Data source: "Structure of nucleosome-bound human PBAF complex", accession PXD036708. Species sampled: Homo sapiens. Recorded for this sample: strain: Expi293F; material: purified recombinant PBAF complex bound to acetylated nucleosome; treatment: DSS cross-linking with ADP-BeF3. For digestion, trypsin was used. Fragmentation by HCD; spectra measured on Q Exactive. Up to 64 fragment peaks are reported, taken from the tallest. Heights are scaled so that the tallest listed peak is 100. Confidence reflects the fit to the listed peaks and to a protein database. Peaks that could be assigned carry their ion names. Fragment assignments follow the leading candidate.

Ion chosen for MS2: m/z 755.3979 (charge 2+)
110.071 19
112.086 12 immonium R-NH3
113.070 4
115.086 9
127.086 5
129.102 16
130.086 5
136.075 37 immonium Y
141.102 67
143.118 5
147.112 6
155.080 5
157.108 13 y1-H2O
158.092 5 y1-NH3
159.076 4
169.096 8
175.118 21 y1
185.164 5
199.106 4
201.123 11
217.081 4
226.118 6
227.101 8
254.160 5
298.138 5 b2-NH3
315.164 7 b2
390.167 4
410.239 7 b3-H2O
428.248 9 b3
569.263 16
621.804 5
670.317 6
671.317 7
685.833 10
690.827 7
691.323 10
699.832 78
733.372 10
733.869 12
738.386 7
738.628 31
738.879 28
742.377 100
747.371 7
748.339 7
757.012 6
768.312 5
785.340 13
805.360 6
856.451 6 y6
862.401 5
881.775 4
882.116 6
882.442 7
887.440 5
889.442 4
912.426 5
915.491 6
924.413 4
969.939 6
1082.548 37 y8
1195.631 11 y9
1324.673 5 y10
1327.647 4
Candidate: K(cam)ELPEYYELIR (confidence 0.65) or KE(cam)LPEYYELIR (confidence 0.15) or (cam)-KELPEYYELIR (confidence 0.05)
The site of the modification is ambiguous.